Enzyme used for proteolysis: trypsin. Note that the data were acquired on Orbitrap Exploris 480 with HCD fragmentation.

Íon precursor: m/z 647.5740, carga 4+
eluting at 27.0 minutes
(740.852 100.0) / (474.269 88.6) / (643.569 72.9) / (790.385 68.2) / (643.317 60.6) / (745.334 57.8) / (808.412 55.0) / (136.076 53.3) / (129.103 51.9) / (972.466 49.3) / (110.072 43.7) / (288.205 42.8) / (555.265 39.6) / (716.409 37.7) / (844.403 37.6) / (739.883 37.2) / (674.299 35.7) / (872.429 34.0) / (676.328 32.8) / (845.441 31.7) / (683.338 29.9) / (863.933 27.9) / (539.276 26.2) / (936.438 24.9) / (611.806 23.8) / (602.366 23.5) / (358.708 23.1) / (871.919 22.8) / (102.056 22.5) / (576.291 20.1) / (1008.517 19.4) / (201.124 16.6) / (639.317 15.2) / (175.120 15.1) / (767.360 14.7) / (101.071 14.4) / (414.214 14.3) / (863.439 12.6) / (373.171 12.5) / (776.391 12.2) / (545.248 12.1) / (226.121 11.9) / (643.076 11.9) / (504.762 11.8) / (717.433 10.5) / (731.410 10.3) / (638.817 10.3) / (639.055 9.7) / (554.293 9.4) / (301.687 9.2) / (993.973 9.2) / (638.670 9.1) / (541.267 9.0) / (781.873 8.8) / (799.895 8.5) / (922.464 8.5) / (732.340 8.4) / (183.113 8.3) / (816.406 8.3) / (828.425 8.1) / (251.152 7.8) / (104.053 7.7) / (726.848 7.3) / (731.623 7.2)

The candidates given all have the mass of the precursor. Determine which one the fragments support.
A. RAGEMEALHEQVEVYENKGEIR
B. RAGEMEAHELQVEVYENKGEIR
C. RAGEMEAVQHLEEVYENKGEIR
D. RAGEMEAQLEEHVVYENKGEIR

Pick C, RAGEMEAVQHLEEVYENKGEIR. Totals of matched b and y ions: 23 for A, 23 for B, 30 for C and 22 for D.

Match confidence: near certain
Fragment ions:
- 101.071: Q immonium
- 102.056: E immonium
- 104.053: M immonium
- 110.072: H immonium
- 136.076: Y immonium
- 175.120: y_1
- 251.152: int. HL
- 288.205: y_2
- 301.687: y_5^2
- 358.708: y_6^2
- 373.171: b_7^2
- 414.214: b_4
- 474.269: y_4
- 504.762: y_8^2
- 539.276: y_13^3
- 545.248: b_5
- 554.293: y_9^2
- 555.265: b_10^2
- 602.366: y_5
- 611.806: b_11^2
- 638.670: y_16^3
- 643.076: p-H2O^4
- 643.317: p-NH3^4
- 643.569: p-NH3^4+i
- 674.299: b_6
- 676.328: b_12^2
- 683.338: y_11^2
- 716.409: y_6
- 732.340: b_13-NH3^2
- 739.883: y_12^2
- 740.852: b_13^2
- 745.334: b_7
- 767.360: b_20^3
- 781.873: b_14-NH3^2
- 790.385: b_14^2
- 799.895: y_13-NH3^2
- 808.412: y_13^2
- 816.406: a_8
- 828.425: y_7-NH3
- 844.403: b_8
- 863.439: y_14-H2O^2
- 863.933: y_14-NH3^2
- 871.919: b_15^2
- 936.438: b_16^2
- 972.466: b_9
- 1008.517: y_8